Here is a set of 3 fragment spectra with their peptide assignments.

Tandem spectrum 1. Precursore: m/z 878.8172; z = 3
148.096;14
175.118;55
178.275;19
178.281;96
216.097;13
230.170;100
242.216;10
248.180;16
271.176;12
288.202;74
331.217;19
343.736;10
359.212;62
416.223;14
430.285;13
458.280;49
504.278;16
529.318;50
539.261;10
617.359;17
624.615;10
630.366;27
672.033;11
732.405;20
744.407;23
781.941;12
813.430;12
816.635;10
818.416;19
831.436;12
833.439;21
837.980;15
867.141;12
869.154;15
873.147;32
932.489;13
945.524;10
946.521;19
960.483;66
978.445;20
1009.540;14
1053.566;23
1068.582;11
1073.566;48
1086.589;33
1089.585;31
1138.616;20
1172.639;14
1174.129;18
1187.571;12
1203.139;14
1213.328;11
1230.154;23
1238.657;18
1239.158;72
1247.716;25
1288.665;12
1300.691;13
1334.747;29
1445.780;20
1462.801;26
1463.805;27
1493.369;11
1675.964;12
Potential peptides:
#1 (tmt)-EVATNSELVQSGK(tmt)SEISELR, very high
Modified residues: a TMT 6/10/11-plex tag on the N-terminus and a TMT 6/10/11-plex tag on K13
Precursor error: +0.8 ppm
Annotated peaks: y1 175.118 | y2 288.202 | y4 504.278 | y5 617.359 | y7 833.439 | y9 1247.716 | y10 1334.747 | y11 1462.801 | y13++ 837.980 | y17++ 1053.566 | y19++ 1138.616 | b1 359.212 | b2 458.280 | b3 529.318 | b4 630.366 | b5 744.407 | b6 831.436 | b7 960.483 | b8 1073.566 | b9 1172.639 | b10 1300.691 | b15++ 1009.540 | b18++ 1174.129 | y2-NH3 271.176 | y11-NH3 1445.780 | b6-H2O 813.430 | a1 331.217 | a2 430.285 | a7 932.489 | parent-NH3+++ 873.147 | int(TN) 216.097 | tag ion 230.170 | y11 13C 1463.805

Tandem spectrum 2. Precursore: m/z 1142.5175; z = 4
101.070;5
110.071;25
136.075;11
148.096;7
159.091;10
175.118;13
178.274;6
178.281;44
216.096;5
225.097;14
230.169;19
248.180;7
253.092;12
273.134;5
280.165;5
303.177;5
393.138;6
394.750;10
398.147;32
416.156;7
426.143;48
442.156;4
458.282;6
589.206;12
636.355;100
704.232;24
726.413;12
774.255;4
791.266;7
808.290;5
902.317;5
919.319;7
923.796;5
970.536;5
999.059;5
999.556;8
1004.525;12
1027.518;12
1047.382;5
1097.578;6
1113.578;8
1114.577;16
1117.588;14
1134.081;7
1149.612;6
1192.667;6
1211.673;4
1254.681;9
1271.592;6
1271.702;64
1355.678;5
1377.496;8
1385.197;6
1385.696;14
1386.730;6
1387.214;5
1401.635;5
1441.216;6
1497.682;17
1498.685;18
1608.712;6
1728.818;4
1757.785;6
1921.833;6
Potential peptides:
#1 (ac)-MDHYDSQQTNDYMQPEEDWDRDLLLDPAWEK(tmt)QQR, high
Modified residues: acetylation on the N-terminus and a TMT 6/10/11-plex tag on K31
Precursor error: +1.7 ppm
From protein: F-actin cross-linking protein (ACTN1, A0A8I3RT50)
Annotated peaks: y1 175.118 | y2 303.177 | y4++ 394.750 | y8 1271.702 | y8++ 636.355 | y9 1386.730 | y14++ 999.059 | y16++ 1149.612 | b3 426.143 | b4 589.206 | b5 704.232 | b6 791.266 | b7 919.319 | b8 1047.382 | b11 1377.496 | y8-NH3 1254.681 | a3 398.147 | int(SQ) 216.096 | int(DH-CO) 225.097 | int(DH) 253.092 | int(NDY) 393.138 | int(DHY) 416.156 | immonium Q 101.070 | immonium H 110.071 | immonium Y 136.075 | immonium W 159.091 | tag ion 230.169 | y14++ 13C 999.556

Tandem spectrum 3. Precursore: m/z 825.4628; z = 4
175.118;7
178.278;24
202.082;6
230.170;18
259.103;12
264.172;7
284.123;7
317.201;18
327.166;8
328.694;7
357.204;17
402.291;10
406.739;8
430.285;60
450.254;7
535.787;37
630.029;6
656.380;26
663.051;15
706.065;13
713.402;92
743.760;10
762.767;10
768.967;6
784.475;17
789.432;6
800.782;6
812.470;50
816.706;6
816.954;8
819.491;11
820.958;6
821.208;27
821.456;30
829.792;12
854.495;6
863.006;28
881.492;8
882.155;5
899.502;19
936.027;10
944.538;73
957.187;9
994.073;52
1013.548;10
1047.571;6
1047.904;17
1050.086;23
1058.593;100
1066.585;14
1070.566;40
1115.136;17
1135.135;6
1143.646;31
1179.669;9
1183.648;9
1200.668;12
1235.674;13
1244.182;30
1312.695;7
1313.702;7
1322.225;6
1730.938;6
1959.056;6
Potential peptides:
#1 (tmt)-SLPEGVSNGIEVYSTK(tmt)ISC(cam)K(tmt)VTSR, very high
Modified residues: a TMT 6/10/11-plex tag on the N-terminus, a TMT 6/10/11-plex tag on K16, carbamidomethylation on C19 and a TMT 6/10/11-plex tag on K20
Precursor error: +0.3 ppm
From protein: Inter-alpha-trypsin inhibitor heavy chain H3 (ITIH3, A0A8P0SJ97)
Annotated peaks: y1 175.118 | y7 1066.585 | y8 1179.669 | y9++ 768.967 | y10++ 819.491 | y11++ 863.006 | y12++ 944.538 | y12+++ 630.029 | y13++ 994.073 | y13+++ 663.051 | y14++ 1058.593 | y14+++ 706.065 | y15++ 1115.136 | y15+++ 743.760 | y16++ 1143.646 | y16+++ 762.767 | y17++ 1200.668 | y17+++ 800.782 | y18++ 1244.182 | y18+++ 829.792 | y20++ 1322.225 | y22+++ 957.187 | b1 317.201 | b2 430.285 | b4 656.380 | b5 713.402 | b6 812.470 | b7 899.502 | b8 1013.548 | b9 1070.566 | b10 1183.648 | b11 1312.695 | y11-NH3++ 854.495 | y12-NH3++ 936.027 | y14-NH3++ 1050.086 | y16-NH3++ 1135.135 | y18-NH3++ 1235.674 | b7-H2O 881.492 | a2 402.291 | a6 784.475 | parent-H2O++++ 820.958 | parent-NH3++++ 821.208 | int(SN) 202.082 | int(SNG) 259.103 | int(PEG) 284.123 | tag ion 230.170 | parent-NH3++++ 13C 821.456 | b11 13C 1313.702

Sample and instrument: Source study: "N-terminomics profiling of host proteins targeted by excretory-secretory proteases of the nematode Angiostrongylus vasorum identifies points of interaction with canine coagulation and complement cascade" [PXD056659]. The study's record names Canis lupus familiaris and Angiostrongylus vasorum. ProteoMiner enrichment, reduction/alkylation, TMT10plex N-terminal labelling, pooling, trypsin digestion, HPG-ALD polymer negative selection (TAILS), C18 cleanup; nanoLC C18 Orbitrap Fusion Lumos DDA, HCD, positive mode. Protease for the digest: trypsin. The peptide ions were fragmented by HCD; the mass spectrometer was Orbitrap Fusion Lumos.